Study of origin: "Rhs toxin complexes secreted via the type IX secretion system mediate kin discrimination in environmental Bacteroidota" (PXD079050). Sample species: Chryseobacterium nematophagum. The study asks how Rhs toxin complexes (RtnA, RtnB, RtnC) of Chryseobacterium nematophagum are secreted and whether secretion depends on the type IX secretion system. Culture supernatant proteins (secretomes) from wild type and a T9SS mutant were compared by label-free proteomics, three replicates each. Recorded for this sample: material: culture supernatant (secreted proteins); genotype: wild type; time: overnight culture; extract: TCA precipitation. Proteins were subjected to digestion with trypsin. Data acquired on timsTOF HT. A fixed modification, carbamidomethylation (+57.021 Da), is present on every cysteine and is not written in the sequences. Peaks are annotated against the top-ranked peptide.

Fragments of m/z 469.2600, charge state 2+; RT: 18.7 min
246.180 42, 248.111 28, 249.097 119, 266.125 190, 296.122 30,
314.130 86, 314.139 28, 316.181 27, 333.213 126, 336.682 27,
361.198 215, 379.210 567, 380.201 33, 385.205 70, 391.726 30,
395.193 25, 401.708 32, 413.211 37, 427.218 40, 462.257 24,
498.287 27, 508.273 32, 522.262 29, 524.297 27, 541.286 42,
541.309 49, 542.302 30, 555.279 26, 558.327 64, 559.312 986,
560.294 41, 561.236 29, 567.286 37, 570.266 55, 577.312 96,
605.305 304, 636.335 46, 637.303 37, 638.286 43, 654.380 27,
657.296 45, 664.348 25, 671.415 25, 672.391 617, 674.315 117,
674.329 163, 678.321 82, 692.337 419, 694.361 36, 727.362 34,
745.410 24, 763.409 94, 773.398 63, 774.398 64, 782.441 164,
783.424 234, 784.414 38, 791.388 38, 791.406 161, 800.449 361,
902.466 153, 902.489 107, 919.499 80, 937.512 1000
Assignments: y2 +VK = 246.180; y3 +S = 333.213; y4 +Q(+0.98) = 462.257; y5 +P = 559.312; y6 +I = 672.391; y7 +Q = 800.449; b2 +HQ = 266.125; b3 +I = 379.210; b5 +PQ(+0.98) = 605.305; b6 +S = 692.337; b7 +V = 791.406; y6-H2O = 654.380; y7-H2O = 782.441; y7-NH3 = 783.424; y7-H2O++ = 391.726; b2-H2O = 248.111; b2-NH3 = 249.097; b3-H2O = 361.198; b6-H2O = 674.329; b7-H2O = 773.398; a5 = 577.312; a7 = 763.409; precursor = 937.512; int(IPQ(+0.98)S) = 427.218
Top candidate: HQIPQ(+0.98)SVK, probability 99%
Modifications: deamidation on Q5
Chemical formula: C41H68N12O13
Calculated monoisotopic mass: 936.5029 Da
Mass error: +2.7 ppm
Share of listed intensity explained: 76%
Bonds covered: 7 of 7
Residues the ladder does not order: none